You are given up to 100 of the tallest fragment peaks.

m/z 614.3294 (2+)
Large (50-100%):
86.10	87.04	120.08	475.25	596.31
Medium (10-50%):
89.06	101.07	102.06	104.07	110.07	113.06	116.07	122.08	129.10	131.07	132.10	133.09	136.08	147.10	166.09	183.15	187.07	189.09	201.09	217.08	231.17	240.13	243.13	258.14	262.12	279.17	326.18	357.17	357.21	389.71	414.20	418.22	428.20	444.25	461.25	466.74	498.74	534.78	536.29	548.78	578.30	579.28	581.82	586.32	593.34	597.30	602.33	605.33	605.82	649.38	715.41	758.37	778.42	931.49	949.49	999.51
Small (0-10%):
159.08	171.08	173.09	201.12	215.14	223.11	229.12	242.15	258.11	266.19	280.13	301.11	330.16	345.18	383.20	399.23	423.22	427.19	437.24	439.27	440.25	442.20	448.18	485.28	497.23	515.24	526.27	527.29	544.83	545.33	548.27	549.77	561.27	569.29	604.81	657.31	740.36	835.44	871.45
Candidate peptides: {"RELHLEGNFL": 0.99}
Modifications: none | Molecular formula: C55H86N16O16 | Monoisotopic mass: 1226.6408 Da | Mass error: +2.8 ppm | Share of listed intensity explained: 35% | Bonds covered: 7 of 9 | Taxon: Homo sapiens | Neutral mass: 1226.644 Da | Order not shown by the fragments: R1-L3
Fragment matches: imm(L/I) 86.10 | imm(F) 120.08 | b(8)(2+) 475.25 | b(9)(2+) 548.78 | y(1) 132.10 | b(4) 536.29 | prec-NH3(2+) 605.82 | b(8) 949.49 | b(5) 649.38 | y(2) 279.17 | b(6)(2+) 389.71 | y(5) 579.28 | b(6) 778.42 | b(7)(2+) 418.22 | imm(H) 110.07 | imm(E) 102.06 | prec-H2O(2+) 605.33 | int(LEGN) 414.20 | y(5)-H2O 561.27 | b(7) 835.44 | b(3) 399.23 | int(EGN) 301.11 | int(EGNF) 448.18

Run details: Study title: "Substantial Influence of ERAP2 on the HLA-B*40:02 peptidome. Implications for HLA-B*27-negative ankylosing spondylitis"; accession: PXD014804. The analysed material came from Homo sapiens. Sample details: strain: HMy2.C1R transfected with HLA-B*40:02; material: B lymphoblastoid cells; extract: HLA class I-bound peptides (W6/32 immunoaffinity, acid elution). No enzymatic digestion preceded the measurement of these peptides. Spectra were recorded on Q Exactive using HCD fragmentation.